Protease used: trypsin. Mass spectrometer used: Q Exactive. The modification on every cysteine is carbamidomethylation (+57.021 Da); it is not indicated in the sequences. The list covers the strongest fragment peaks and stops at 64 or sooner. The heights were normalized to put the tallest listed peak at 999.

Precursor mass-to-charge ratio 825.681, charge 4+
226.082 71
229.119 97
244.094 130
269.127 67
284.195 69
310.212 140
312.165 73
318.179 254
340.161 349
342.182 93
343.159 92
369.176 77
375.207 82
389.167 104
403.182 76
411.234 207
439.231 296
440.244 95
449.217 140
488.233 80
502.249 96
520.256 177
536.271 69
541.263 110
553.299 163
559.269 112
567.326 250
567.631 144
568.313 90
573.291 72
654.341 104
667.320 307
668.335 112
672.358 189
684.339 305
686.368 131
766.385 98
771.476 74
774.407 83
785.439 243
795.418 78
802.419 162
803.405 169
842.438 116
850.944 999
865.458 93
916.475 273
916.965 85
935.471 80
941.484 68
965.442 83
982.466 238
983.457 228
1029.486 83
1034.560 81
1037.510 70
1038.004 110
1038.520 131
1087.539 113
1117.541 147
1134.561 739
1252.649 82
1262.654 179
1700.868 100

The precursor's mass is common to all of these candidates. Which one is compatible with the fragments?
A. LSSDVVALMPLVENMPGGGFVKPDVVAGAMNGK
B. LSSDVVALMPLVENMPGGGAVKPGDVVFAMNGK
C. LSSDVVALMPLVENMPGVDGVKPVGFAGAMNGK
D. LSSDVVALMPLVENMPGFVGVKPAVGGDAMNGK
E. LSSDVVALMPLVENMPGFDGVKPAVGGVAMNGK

(B)
b and y ions matched to peaks: 15 for A, 21 for B, 15 for C, 15 for D and 15 for E.

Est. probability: 90%
Annotated peaks: 318.18 [y3+]; 449.22 [y4+]; 520.26 [y5+]; 667.32 [y6+]; 766.39 [y7+]; 865.46 [y8+]; 1037.51 [y10+]; 1134.56 [y11+]; 1262.65 [y12+]; 802.42 [y17++]; 1700.87 [y18+]; 850.94 [y18++]; 567.63 [y18+++]; 1038.00 [y21++]; 1087.54 [y22++]; 795.42 [y24+++]; 403.18 [b4+]; 502.25 [b5+]; 672.36 [b7+]; 785.44 [b8+]; 916.48 [b9+]; 1117.54 [y11-NH3+]; 559.27 [y11-NH3++]; 842.44 [y18-NH3++]; 1029.49 [y21-NH3++]; 654.34 [b7-H2O+]; 226.08 [EN-H2O internal]; 229.12 [VE internal]; 244.09 [EN internal]; 284.20 [VAL internal]; 310.21 [PLV internal]; 340.16 [PGGGA internal]; 342.18 [LMP internal]; 343.16 [VEN internal]; 369.18 [PGDV internal]; 389.17 [SSDV internal]; 439.23 [PGGGAV internal]; 553.30 [PLVEN internal]; 684.34 [PLVENM internal]